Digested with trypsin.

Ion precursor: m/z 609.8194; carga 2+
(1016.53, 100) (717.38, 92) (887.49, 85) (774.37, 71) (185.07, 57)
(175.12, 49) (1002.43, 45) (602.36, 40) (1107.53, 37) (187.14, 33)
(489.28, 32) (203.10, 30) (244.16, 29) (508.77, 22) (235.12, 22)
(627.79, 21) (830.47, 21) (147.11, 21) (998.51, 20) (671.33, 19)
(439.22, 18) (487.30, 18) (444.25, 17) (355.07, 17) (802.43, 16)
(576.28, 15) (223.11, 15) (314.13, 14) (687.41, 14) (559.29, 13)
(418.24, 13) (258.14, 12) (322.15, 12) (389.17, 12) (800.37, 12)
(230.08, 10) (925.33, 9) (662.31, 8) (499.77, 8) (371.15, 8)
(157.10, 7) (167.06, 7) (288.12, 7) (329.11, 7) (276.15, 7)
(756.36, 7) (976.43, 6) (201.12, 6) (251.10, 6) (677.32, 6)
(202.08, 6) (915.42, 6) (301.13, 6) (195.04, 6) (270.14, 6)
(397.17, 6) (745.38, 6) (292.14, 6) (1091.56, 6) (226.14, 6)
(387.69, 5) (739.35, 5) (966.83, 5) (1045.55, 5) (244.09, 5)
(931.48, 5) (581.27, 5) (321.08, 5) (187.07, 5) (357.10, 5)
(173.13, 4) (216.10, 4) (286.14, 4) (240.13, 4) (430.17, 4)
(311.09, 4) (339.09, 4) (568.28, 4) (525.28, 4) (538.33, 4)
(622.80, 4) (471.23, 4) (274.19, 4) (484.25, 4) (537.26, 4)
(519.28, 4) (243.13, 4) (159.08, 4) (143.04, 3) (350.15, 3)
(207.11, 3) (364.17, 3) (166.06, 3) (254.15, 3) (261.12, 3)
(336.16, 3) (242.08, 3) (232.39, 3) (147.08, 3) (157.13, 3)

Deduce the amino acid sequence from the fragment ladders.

With a charge of 2+, the precursor at m/z 609.8194 amounts to 1217.624 Da as a neutral molecule.

y ions, from the C-terminus, starting at water plus a proton (19.018):
y1 175.12: +156.10 = R
y3 418.24: +243.12 = a gap that fits D + K, or G + W, or R + S (order open)
y4 489.28: +71.04 = A
y5 602.36: +113.08 = L/I
y6 717.38: +115.02 = D
y7 830.47: +113.09 = L/I
y8 887.49: +57.02 = G
y9 1016.53: +129.04 = E
From the final y ion to the full peptide (MH+): 202.10 = a mass that would fit T + T

For the b series, read from the N-terminus and start from a proton (1.007):
b2 203.10: +202.09 = a gap that fits A + M, or C + V, or T + T (order open)
b? 389.17: +186.07 = a gap that fits W, or A + D, or E + G (order open)

Partial sequence: (202.09 Da)EGLDLA(243.12 Da)R. Leu and Ile weigh the same, so both are written L.

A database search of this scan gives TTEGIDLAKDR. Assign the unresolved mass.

TT weighs 202.095, for the gap of 202.09.
KD weighs 243.122, for the gap of 243.12.
Its calculated mass is 1217.625 Da, and the precursor gives 1217.624.

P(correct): 99%
Peak assignments: int(EG-CO) at 159.08, y1+ at 175.12, int(EG) at 187.07, b2+ at 203.10, int(GID) at 286.14, int(TEG) at 288.12, b3-H2O+ at 314.13, b4-H2O+ at 371.15, b4+ at 389.17, y3+ at 418.24, y8++ at 444.25, y4+ at 489.28, y9-H2O++ at 499.77, y9++ at 508.77, y10++ at 559.29, y5+ at 602.36, y6+ at 717.38, y7+ at 830.47, y8+ at 887.49, y9-H2O+ at 998.51, y9+ at 1016.53